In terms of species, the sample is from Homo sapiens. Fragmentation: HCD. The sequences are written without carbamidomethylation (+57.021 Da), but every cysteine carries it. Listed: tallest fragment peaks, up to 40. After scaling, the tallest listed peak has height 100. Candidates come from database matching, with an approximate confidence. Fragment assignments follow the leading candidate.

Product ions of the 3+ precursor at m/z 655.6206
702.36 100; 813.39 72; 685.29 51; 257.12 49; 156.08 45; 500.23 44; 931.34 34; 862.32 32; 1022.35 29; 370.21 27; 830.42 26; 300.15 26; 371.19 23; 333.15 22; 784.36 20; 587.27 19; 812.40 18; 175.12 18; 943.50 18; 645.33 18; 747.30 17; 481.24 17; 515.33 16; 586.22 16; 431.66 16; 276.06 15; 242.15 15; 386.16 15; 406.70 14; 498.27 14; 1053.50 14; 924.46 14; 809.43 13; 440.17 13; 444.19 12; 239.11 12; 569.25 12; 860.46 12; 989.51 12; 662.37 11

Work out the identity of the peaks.
156.08 is y1+, 239.11 is y2-H2O+, 242.15 is LQ internal, 257.12 is y2+, 276.06 is CD internal, 300.15 is b2+, 333.15 is QGF internal, 370.21 is y3+, 371.19 is b3+, 406.70 is y7-H2O++, 431.66 is b7++, 481.24 is y4-NH3+, 498.27 is y4+, 500.23 is b4+, 569.25 is b5-H2O+, 587.27 is b5+, 645.33 is y5+, 702.36 is y6+, 747.30 is b6+, 812.40 is y7-H2O+, 813.39 is y7-NH3+, 830.42 is y7+, 862.32 is b7+, 943.50 is y8+, 1022.35 is b8+

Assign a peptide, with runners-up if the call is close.
(+42.01)-KEAESCDCLQGFQLTH - 99%

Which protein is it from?
Tubulin beta-4A chain (TUBB4A, P04350), residues 122 to 137 (not unique: other genes encoding it, 4).

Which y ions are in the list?
y1, y2, y3, y4, y5, y6, y7 and y8.

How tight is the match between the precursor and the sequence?
Against the calculated m/z of 655.6207, the error is -0.2 ppm.